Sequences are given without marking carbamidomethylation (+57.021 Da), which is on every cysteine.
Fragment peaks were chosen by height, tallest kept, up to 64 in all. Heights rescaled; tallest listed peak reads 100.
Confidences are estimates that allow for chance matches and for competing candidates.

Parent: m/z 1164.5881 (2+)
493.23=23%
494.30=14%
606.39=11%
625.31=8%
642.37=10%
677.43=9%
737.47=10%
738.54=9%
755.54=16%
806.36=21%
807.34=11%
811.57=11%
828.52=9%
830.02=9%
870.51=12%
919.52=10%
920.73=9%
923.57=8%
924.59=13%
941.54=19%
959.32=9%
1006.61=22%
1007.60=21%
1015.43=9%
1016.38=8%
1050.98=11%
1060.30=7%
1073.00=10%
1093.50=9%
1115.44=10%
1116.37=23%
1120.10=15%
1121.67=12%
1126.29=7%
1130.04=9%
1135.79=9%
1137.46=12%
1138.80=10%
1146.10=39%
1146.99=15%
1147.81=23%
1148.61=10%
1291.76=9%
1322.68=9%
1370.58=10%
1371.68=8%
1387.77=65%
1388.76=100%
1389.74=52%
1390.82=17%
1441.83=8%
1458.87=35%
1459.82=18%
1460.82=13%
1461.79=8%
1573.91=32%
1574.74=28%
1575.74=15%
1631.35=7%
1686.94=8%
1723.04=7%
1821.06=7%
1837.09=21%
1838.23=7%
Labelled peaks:
493.23: y5+
606.39: y6+
677.43: y7+
806.36: y8+
919.52: y9+
1006.61: y10+
1387.77: y14+
1458.87: y15+
1573.91: y16+
1686.94: y17+
642.37: b6+
755.54: b7+
870.51: b8+
941.54: b9+
1322.68: b13+
1723.04: b17+
1441.83: y15-NH3+
625.31: b6-NH3+
737.47: b7-H2O+
923.57: b9-H2O+
924.59: b9-NH3+
807.34: y8+ 13C
1459.82: y15+ 13C
1574.74: y16+ 13C
Peptide matches:
#1 AIDLNDIDAPNGLSIEAISSSGR	99%
Mods: none
Calculated mass: 2327.1605 Da
Mass error: +0.5 ppm
Explained intensity: 40%
Cleavages seen: 10 of 22
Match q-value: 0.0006
From protein: VWFD domain-containing protein (A0A516EZ61)

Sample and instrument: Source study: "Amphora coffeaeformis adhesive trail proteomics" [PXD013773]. The sample under study is from Amphora coffeiformis. Recorded for this sample: material: adhesive trail material. Peptides were produced with trypsin as the protease. Fragmentation by CID. Fragments were measured at unit resolution, so match them within 0.5 m/z.